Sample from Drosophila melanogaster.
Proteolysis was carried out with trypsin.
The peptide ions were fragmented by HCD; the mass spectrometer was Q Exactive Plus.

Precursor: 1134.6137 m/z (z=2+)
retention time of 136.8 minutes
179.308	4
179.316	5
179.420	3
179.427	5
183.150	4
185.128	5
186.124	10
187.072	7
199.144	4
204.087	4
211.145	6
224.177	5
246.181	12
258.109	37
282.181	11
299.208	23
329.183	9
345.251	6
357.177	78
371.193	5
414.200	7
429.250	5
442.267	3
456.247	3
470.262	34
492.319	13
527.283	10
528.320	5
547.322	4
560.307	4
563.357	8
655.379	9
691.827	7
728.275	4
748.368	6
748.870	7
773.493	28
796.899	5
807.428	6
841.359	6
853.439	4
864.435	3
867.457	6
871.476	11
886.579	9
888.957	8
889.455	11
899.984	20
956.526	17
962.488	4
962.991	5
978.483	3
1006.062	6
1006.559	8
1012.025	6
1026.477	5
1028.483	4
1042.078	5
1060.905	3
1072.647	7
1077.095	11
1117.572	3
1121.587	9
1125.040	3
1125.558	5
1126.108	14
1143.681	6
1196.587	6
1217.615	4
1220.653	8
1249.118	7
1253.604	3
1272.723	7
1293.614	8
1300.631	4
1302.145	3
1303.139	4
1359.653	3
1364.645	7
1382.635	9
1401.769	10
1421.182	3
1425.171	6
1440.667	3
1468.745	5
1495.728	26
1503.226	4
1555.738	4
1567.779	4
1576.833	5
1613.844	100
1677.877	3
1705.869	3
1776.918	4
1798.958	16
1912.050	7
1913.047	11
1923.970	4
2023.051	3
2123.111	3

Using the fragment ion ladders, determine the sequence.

For the precursor at m/z 1134.6137 in charge state 2+, the neutral mass is 2267.213 Da.

y ions, from the C-terminus, starting at water plus a proton (19.018):
y2 246.181: +227.163 = a gap, perhaps K + V
y3 345.251: +99.070 = V
y4 492.319: +147.068 = F
y5 563.357: +71.038 = A
y7 773.493: +210.136 = a gap, perhaps L/I + P
y8 886.579: +113.086 = L/I
y(n) 1072.647: +186.068 = a gap, perhaps W, or A + D, or E + G
y(n) 1143.681: +71.034 = A
y(n) 1272.723: +129.042 = E
y(n) 1401.769: +129.046 = E
y(n) 1613.844: +212.075 = a gap, perhaps D + P
y(n) 1798.958: +185.114 = a gap, perhaps G + K
y(n) 1912.050: +113.092 = L/I
Delta (MH+ - last y): 356.17 = a gap, perhaps C(+125.05) + K

The b ladder begins at 1.007 (a proton) and is read from the N-terminus:
b(n) 187.072: +186.065 = a gap, perhaps W, or A + D, or E + G
b(n) 258.109: +71.037 = A
b(n) 357.177: +99.068 = V
b(n) 470.262: +113.085 = L/I
b(n) 527.283: +57.021 = G
b(n) 655.379: +128.096 = K
b(n) 867.457: +212.078 = a gap, perhaps D + P
b(n) 1196.587: +329.130 = an unread stretch
b(n) 1253.604: +57.017 = G
b(n) 1382.635: +129.031 = E
b(n) 1495.728: +113.093 = L/I
b(n) 1705.869: +210.141 = a gap, perhaps L/I + P
b(n) 1776.918: +71.049 = A
b(n) 1923.970: +147.052 = F
b(n) 2023.051: +99.081 = V
From the end of the b ladder to the whole peptide (MH+, less water): 227.16 = a gap, perhaps K + V

These steps get as far as (186.065 Da)AVLGK(212.078 Da)EEAGEL(210.141 Da)AFV(227.163 Da), leaving the gaps open. L is written for L/I.

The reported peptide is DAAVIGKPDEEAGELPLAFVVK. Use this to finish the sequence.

186.065: DA, 186.064 by calculation
212.078: PD, 212.080 by calculation
210.141: PL, 210.137 by calculation
227.163: VK, 227.163 by calculation
Its calculated mass is 2267.205 Da, and the precursor gives 2267.213.

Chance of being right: 99%
Interpreted peaks: 183.150 is LP-CO internal, 185.128 is LA internal, 186.124 is GK internal, 187.072 is b2, 199.144 is VV internal, 211.145 is LP internal, 246.181 is y2, 258.109 is b3, 282.181 is PLA internal, 299.208 is IGK internal, 329.183 is a4, 345.251 is y3, 357.177 is b4, 371.193 is AGEL internal, 429.250 is PLAF internal, 442.267 is a5, 470.262 is b5, 492.319 is y4, 527.283 is b6, 528.320 is PLAFV internal, 563.357 is y5, 655.379 is b7, 691.827 is b14++, 748.368 is b15++, 748.870 is b15++ 13C, 773.493 is y7, 796.899 is b16++, 807.428 is y15++, 853.439 is b17++, 867.457 is b9, 871.476 is y16++, 886.579 is y8, 888.957 is b18++, 889.455 is b18++ 13C, 899.984 is y17++, 956.526 is y18++, 962.488 is b19++, 962.991 is b19++ 13C, 978.483 is b10-H2O, 1006.062 is y19++, 1006.559 is y19++ 13C, 1012.025 is b20++, 1072.647 is y10, 1077.095 is y21++, 1126.108 is prec-NH3++, 1143.681 is y11, 1196.587 is b12, 1253.604 is b13, 1272.723 is y12, 1364.645 is b14-H2O, 1382.635 is b14, 1401.769 is y13, 1495.728 is b15, 1613.844 is y15, 1677.877 is a17, 1705.869 is b17, 1776.918 is b18, 1798.958 is y17, 1912.050 is y18, 1913.047 is y18 13C, 1923.970 is b19, 2023.051 is b20